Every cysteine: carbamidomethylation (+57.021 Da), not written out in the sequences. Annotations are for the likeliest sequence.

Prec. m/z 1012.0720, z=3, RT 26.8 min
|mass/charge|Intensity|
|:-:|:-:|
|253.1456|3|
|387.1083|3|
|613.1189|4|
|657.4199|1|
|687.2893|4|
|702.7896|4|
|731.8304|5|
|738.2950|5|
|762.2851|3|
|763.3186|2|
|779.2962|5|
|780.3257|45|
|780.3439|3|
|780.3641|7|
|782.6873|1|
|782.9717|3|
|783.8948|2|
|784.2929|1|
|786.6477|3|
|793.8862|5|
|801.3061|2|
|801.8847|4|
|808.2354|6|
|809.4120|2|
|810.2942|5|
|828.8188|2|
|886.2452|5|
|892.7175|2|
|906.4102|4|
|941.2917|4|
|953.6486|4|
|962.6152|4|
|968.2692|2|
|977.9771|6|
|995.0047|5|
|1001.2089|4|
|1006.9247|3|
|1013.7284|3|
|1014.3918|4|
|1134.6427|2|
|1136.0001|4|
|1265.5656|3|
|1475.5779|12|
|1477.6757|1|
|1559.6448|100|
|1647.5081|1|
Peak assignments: 702.7896 y12^2+; 1475.5779 y13; 738.2950 y13^2+; 1559.6448 b14; 780.3257 b14^2+
Possible identities:
1. MDDQRCPLDDGQAGAAEAT[Phospho]AAPT[Phospho]LEDR [low, 45%]

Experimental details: The sample was obtained from Homo sapiens. Experimental condition: strain: HEK293T; material: cell lysate; extract: TiO2 phosphopeptide enrichment. The sample was digested using trypsin.